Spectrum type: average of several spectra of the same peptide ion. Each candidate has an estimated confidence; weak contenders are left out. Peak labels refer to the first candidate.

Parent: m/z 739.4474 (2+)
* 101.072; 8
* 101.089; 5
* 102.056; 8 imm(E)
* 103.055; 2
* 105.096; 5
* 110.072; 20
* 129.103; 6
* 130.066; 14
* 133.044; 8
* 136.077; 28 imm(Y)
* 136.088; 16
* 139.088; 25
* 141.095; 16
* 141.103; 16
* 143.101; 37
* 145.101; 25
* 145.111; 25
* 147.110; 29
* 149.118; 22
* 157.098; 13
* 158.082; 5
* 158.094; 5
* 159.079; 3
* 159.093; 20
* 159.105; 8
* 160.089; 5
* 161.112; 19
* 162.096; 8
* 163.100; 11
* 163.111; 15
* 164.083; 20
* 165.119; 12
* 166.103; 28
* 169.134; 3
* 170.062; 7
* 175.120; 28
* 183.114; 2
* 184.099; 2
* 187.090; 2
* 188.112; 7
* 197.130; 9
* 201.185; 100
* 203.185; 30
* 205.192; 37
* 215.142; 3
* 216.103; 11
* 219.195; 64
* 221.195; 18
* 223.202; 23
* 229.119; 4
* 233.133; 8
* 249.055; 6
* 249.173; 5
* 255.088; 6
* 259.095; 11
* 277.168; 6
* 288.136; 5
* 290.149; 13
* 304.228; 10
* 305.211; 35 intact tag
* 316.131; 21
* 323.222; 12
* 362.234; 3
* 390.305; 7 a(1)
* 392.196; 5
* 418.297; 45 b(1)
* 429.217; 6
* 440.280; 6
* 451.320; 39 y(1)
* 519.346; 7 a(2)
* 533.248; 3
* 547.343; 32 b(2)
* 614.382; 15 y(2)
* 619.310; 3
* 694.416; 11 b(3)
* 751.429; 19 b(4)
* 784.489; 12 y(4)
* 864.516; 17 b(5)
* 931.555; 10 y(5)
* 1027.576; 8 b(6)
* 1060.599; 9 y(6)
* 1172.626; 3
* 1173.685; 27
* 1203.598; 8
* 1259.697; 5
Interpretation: (+304.21)-LEFGLYK(+304.21)
Chance of being right: 99%
Mods: an iTRAQ 8-plex tag on the N-terminus and an iTRAQ 8-plex tag on K7; Chemical formula: C57[13C]14H112N14[15N]2O17; Theoretical neutral mass: 1476.8802 Da; Share of listed intensity explained: 24%; Bonds covered: 6 of 6; Protein: Phosphoribosylaminoimidazole-succinocarboxamide synthase (purC, P0A7D7); Residues: 178-184; Organism: Escherichia coli; Residues whose order the peaks leave open: none

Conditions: In terms of species, the sample is from Escherichia coli. Precursor fragmentation: HCD.